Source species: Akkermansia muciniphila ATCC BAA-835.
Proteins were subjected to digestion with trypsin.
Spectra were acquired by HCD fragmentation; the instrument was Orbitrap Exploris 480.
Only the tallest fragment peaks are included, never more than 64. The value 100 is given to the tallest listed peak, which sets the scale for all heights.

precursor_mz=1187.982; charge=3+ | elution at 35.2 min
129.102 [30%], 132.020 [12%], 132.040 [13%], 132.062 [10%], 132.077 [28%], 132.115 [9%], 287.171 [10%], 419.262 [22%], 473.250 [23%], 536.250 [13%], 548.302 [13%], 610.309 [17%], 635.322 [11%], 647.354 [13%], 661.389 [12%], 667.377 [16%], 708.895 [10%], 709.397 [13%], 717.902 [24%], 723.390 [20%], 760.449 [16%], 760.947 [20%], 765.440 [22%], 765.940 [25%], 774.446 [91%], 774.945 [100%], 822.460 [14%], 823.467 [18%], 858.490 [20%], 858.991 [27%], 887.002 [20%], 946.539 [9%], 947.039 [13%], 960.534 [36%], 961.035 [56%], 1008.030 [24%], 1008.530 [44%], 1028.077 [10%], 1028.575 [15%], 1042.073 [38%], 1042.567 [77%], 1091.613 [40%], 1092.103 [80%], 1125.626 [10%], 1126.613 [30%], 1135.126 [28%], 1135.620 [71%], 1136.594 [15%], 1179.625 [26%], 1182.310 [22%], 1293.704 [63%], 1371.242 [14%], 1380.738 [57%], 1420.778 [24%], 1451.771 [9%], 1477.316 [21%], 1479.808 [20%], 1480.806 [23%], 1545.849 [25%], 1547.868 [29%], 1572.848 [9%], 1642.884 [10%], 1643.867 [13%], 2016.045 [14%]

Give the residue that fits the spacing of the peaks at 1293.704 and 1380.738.
It works out to 87.034, which fits serine (S) (residue mass 87.032).

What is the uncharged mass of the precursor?
In daltons, 3560.924, from (m/z − 1.00728) × 3.

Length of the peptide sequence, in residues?
Residue count: 32.

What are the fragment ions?
b13^2 13C (774.95), b13^2 (774.45), b18^2 13C (1042.57), b20^2 13C (1135.62), y12 (1293.70), y13 (1380.74), b17^2 13C (961.04), y19^2 13C (1008.53), b19^2 (1091.61), b18^2 (1042.07), b17^2 (960.53), y1-18 (129.10), b20-17^2 (1126.61), b13 (1547.87), b20^2 (1135.13), b15^2 13C (858.99), y11-17 (1179.63), b13-17^2 (765.94), b12^2 (717.90), y19^2 (1008.03), b4 (473.25), y14 13C (1480.81), b13-18^2 (765.44), parent-17^3 (1182.31), y4 (419.26), y14 (1479.81), b16^2 (887.00), b6 (723.39), b15^2 (858.49), b5 (610.31), b11^2 (667.38), b7 (822.46), y5 (548.30), y12^2 (647.35), internal PAGFY (536.25), b12-17^2 (709.40), y6 (661.39), internal PAGFYV (635.32), b3 (287.17), y10 (1125.63), y15 (1642.88), b12-18^2 (708.90)

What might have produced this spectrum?
#1 TGKWHLVNRLQTLPAGFYVSPAYSTLLEGSKK: 0.99

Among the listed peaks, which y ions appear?
y4, y5, y6, y10, y12, y13, y14, y15 and y19.

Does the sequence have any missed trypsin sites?
The number of missed sites is 3: after K3, R9 and K31.